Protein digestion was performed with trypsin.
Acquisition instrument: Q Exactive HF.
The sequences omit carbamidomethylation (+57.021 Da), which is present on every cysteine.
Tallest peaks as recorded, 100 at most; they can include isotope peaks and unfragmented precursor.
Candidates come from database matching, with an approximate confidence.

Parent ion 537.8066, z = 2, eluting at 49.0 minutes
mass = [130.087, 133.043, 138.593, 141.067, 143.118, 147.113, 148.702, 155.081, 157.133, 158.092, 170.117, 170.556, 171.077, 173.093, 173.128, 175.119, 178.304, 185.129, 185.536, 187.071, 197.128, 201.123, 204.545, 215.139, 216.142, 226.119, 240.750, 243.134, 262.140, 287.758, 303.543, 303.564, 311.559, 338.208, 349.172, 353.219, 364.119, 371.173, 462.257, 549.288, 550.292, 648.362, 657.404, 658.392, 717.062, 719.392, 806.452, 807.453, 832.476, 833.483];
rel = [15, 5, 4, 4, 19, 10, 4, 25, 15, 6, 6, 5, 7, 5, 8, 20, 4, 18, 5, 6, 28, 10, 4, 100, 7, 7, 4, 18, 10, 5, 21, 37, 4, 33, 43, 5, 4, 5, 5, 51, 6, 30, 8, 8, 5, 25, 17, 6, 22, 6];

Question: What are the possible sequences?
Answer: {"EILAVSLSDK": "99%"}

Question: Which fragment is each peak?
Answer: a2 (215.139); y5 (549.288); y3 (349.172); b3-H2O (338.208); y6 (648.362); y7 (719.392); y8 (832.476); b2 (243.134); internal-LA (185.129); internal-LA-CO (157.133); y1-NH3 (130.087); internal-SL (201.123); y2 (262.140); y1 (147.113); internal-SL-CO (173.128); a2 13C (216.142); y5 13C (550.292); y8 13C (833.483); y4 (462.257)

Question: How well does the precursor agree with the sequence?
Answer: Against the calculated m/z of 537.8057, the error is +1.7 ppm.

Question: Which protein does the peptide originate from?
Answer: Complement C3 (C3, Q2UVX4, Bos taurus), residues 802 to 811 (other genes whose proteins hold it: 1).

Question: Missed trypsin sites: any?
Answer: None were missed.